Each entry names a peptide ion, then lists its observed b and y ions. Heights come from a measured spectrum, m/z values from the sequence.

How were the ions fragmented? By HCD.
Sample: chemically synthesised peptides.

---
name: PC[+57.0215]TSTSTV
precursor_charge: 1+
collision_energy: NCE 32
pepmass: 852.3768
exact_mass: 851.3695
mz: [258.091, 359.138, 446.170, 547.218, 634.250, 755.324]
y: [100, 70, 28, 11, 10, 10]
ann: ["b(2)", "b(3)", "b(4)", "b(5)", "b(6)", "y(7)"]

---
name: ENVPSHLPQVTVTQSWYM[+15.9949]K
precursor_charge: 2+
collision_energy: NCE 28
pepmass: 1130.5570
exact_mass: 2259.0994
mz: [244.093, 294.148, 343.161, 457.212, 643.291, 664.305, 730.323, 777.389, 858.381, 867.438, 959.480, 1002.500, 1009.014, 1057.504, 1058.498, 1066.036, 1101.569, 1159.545, 1301.685, 1402.733, 1483.725, 1530.791, 1596.809]
y: [8, 14, 3, 17, 6, 22, 11, 94, 3, 11, 100, 3, 10, 3, 3, 8, 13, 16, 10, 2, 63, 3, 10]
ann: ["b(2)", "y(2)", "b(3)", "y(3)", "y(4)", "b(6)", "y(5)", "b(7)", "y(6)", "y(14)^2+", "y(16)^2+", "b(9)", "y(17)^2+", "b(18)^2+", "y(8)", "y(18)^2+", "b(10)", "y(9)", "b(12)", "b(13)", "y(12)", "b(14)", "y(13)"]

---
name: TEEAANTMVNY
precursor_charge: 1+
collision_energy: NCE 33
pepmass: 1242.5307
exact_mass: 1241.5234
mz: [231.098, 296.124, 360.140, 395.193, 431.177, 502.214, 526.233, 616.257, 717.305, 848.345]
y: [77, 31, 95, 10, 100, 70, 10, 40, 86, 25]
ann: ["b(2)", "y(2)", "b(3)", "y(3)", "b(4)", "b(5)", "y(4)", "b(6)", "b(7)", "b(8)"]

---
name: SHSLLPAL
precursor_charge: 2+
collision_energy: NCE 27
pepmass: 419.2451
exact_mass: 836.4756
mz: [132.102, 203.139, 225.098, 269.653, 300.192, 312.130, 318.179, 425.214, 538.298, 635.351, 706.388]
y: [39, 6, 14, 2, 27, 11, 12, 34, 100, 4, 15]
ann: ["y(1)", "y(2)", "b(2)", "b(5)^2+", "y(3)", "b(3)", "b(6)^2+", "b(4)", "b(5)", "b(6)", "b(7)"]

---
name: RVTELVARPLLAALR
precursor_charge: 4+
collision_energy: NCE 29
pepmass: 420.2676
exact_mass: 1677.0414
mz: [175.119, 215.642, 256.177, 272.184, 288.203, 357.224, 359.240, 377.253, 430.277, 455.303, 463.283, 474.965, 486.267, 490.822, 511.809, 540.356, 543.361, 568.351, 596.898, 599.351, 624.893, 660.411, 661.419, 753.498]
y: [14, 2, 4, 1, 12, 9, 25, 2, 40, 4, 7, 1, 66, 100, 1, 98, 5, 56, 24, 33, 21, 6, 3, 7]
ann: ["y(1)", "y(4)^2+", "b(2)", "y(5)^2+", "y(2)", "b(3)", "y(3)", "y(7)^2+", "y(4)", "y(8)^2+", "b(8)^2+", "y(13)^3+", "b(4)", "y(9)^2+", "b(9)^2+", "y(10)^2+", "y(5)", "b(10)^2+", "y(11)^2+", "b(5)", "b(11)^2+", "b(12)^2+", "y(12)^2+", "y(7)"]

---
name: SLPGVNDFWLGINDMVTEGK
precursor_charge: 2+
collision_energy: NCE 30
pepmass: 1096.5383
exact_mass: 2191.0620
mz: [147.113, 201.123, 204.134, 333.177, 355.198, 434.225, 533.293, 664.333, 779.360, 893.403, 996.480, 1006.487, 1016.484, 1063.509, 1129.568, 1176.593, 1362.672, 1509.741, 1624.768, 1738.811]
y: [2, 4, 16, 8, 2, 32, 16, 12, 4, 25, 100, 10, 2, 69, 2, 36, 29, 12, 4, 8]
ann: ["y(1)", "b(2)", "y(2)", "y(3)", "b(4)", "y(4)", "y(5)", "y(6)", "y(7)", "y(8)", "y(18)^2+", "y(9)", "b(9)", "y(10)", "b(10)", "y(11)", "y(12)", "y(13)", "y(14)", "y(15)"]

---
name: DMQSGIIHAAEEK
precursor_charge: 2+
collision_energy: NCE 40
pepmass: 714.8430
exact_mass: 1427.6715
mz: [147.113, 247.075, 276.155, 342.669, 375.133, 399.211, 405.198, 462.165, 476.235, 477.229, 519.187, 547.272, 632.271, 684.331, 797.415, 882.414, 910.499, 953.451, 967.521, 1054.553, 1182.611]
y: [73, 57, 53, 9, 29, 3, 14, 4, 61, 9, 12, 87, 10, 100, 42, 7, 6, 4, 21, 30, 3]
ann: ["y(1)", "b(2)", "y(2)", "y(6)^2+", "b(3)", "y(7)^2+", "y(3)", "b(4)", "y(4)", "b(9)^2+", "b(5)", "y(5)", "b(6)", "y(6)", "y(7)", "b(8)", "y(8)", "b(9)", "y(9)", "y(10)", "y(11)"]

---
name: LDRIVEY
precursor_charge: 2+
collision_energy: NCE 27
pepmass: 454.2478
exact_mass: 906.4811
mz: [182.081, 229.118, 340.192, 498.303, 679.377]
y: [30, 51, 40, 13, 100]
ann: ["y(1)", "b(2)", "y(5)^2+", "b(4)", "y(5)"]

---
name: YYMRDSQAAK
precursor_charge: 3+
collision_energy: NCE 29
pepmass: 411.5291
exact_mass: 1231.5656
mz: [147.113, 218.150, 289.187, 327.134, 388.206, 453.727, 504.278, 535.258, 619.305, 775.406, 944.393]
y: [38, 20, 10, 5, 6, 75, 6, 100, 4, 1, 2]
ann: ["y(1)", "y(2)", "y(3)", "b(2)", "y(7)^2+", "y(8)^2+", "y(5)", "y(9)^2+", "y(6)", "y(7)", "b(7)"]

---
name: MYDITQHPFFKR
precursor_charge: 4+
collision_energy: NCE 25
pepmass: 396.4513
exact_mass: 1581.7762
mz: [175.119, 277.826, 295.111, 303.214, 347.705, 354.194, 391.889, 410.138, 416.235, 430.231, 450.282, 480.264, 484.586, 523.222, 530.788, 587.330, 597.351, 644.844, 694.404, 831.462, 959.521, 1060.569]
y: [12, 2, 4, 4, 27, 2, 3, 7, 29, 1, 8, 13, 13, 1, 100, 71, 6, 84, 60, 14, 2, 2]
ann: ["y(1)", "y(6)^3+", "b(2)", "y(2)", "y(5)^2+", "y(8)^3+", "y(9)^3+", "b(3)", "y(6)^2+", "y(10)^3+", "y(3)", "y(7)^2+", "y(11)^3+", "b(4)", "y(8)^2+", "y(9)^2+", "y(4)", "y(10)^2+", "y(5)", "y(6)", "y(7)", "y(8)"]

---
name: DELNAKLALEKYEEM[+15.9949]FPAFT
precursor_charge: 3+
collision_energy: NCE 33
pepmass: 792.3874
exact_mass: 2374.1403
mz: [120.066, 245.077, 267.134, 358.161, 435.224, 472.204, 543.241, 582.292, 671.336, 694.875, 759.396, 784.420, 823.917, 855.457, 897.435, 968.541, 970.969, 1055.014, 1097.584]
y: [72, 68, 100, 15, 42, 19, 32, 11, 10, 10, 13, 45, 22, 36, 60, 23, 37, 30, 25]
ann: ["y(1)", "b(2)", "y(2)", "b(3)", "y(4)", "b(4)", "b(5)", "y(5)", "b(6)", "b(12)^2+", "b(13)^2+", "b(7)", "b(14)^2+", "b(8)", "b(15)^2+", "b(9)", "b(16)^2+", "b(18)^2+", "b(10)"]

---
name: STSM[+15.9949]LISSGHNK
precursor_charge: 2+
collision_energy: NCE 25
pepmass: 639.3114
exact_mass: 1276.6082
mz: [189.087, 261.156, 423.154, 455.236, 501.755, 536.238, 542.268, 545.271, 595.795, 629.300, 649.323, 742.384, 855.468, 1002.504, 1017.467, 1089.536]
y: [12, 19, 12, 12, 19, 19, 19, 75, 6, 100, 12, 50, 31, 12, 12, 19]
ann: ["b(2)", "y(2)", "b(4)", "y(4)", "y(9)^2+", "b(5)", "y(5)", "y(10)^2+", "y(11)^2+", "y(6)", "b(6)", "y(7)", "y(8)", "y(9)", "b(10)", "y(10)"]

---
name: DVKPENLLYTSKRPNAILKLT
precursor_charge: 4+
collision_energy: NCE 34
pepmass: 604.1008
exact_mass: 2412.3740
mz: [120.066, 215.103, 233.150, 342.172, 343.198, 361.245, 398.714, 414.263, 447.945, 474.329, 502.300, 513.327, 539.994, 569.293, 577.374, 587.311, 609.664, 615.703, 620.890, 647.358, 671.414, 683.336, 685.053, 691.069, 727.751, 733.767, 752.946, 765.446, 796.420, 809.488, 909.504, 923.051, 970.534, 987.573, 1027.076]
y: [41, 17, 36, 17, 4, 37, 13, 2, 15, 11, 36, 2, 6, 11, 4, 2, 1, 2, 26, 2, 56, 100, 11, 42, 5, 7, 75, 2, 85, 17, 19, 5, 5, 2, 5]
ann: ["y(1)", "b(2)", "y(2)", "b(6)^2+", "b(3)", "y(3)", "b(7)^2+", "y(11)^3+", "y(12)^3+", "y(4)", "y(13)^3+", "y(9)^2+", "y(14)^3+", "b(5)", "y(10)^2+", "b(10)^2+", "b(16)^3+", "y(16)^3+", "y(11)^2+", "b(17)^3+", "y(12)^2+", "b(6)", "b(18)^3+", "y(18)^3+", "b(19)^3+", "y(19)^3+", "y(13)^2+", "b(20)^3+", "b(7)", "y(14)^2+", "b(8)", "y(16)^2+", "b(17)^2+", "y(17)^2+", "b(18)^2+"]